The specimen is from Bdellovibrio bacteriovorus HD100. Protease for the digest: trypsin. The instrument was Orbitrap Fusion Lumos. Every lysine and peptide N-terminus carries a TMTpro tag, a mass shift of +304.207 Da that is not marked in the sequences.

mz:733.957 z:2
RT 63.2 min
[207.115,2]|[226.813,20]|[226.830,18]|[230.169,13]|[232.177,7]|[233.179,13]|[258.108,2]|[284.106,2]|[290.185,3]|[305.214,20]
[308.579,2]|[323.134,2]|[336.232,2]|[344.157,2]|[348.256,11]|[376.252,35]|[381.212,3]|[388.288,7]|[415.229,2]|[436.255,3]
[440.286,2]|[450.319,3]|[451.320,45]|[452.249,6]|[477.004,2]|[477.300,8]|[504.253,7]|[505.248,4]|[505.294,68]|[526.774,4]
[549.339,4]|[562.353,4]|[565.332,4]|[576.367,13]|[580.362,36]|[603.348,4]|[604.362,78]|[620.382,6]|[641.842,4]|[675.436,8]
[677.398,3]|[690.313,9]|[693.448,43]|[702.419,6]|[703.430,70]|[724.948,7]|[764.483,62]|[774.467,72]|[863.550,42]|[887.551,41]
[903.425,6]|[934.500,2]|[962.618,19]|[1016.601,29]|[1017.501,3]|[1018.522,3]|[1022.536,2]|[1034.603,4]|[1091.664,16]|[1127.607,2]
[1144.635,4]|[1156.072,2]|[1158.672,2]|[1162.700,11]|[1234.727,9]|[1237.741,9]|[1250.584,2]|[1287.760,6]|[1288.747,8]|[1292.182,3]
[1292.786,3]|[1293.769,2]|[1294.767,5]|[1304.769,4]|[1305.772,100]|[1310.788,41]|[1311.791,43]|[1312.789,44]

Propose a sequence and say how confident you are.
{"AEVVALEK": "almost certain, 99%"}

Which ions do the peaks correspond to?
{"604.362": "b3", "774.467": "b5", "703.430": "b4", "505.294": "b2", "764.483": "y4", "451.320": "y1", "693.448": "y3", "863.550": "y5", "887.551": "b6", "580.362": "y2", "376.252": "b1", "1016.601": "b7", "305.214": "intact tag", "962.618": "y6", "1091.664": "y7", "576.367": "a3", "348.256": "a1", "477.300": "a2", "675.436": "y3-H2O", "724.948": "precursor-H2O^2+", "562.353": "y2-H2O"}

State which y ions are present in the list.
y1, y2, y3, y4, y5, y6 and y7.

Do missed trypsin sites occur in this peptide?
No, none.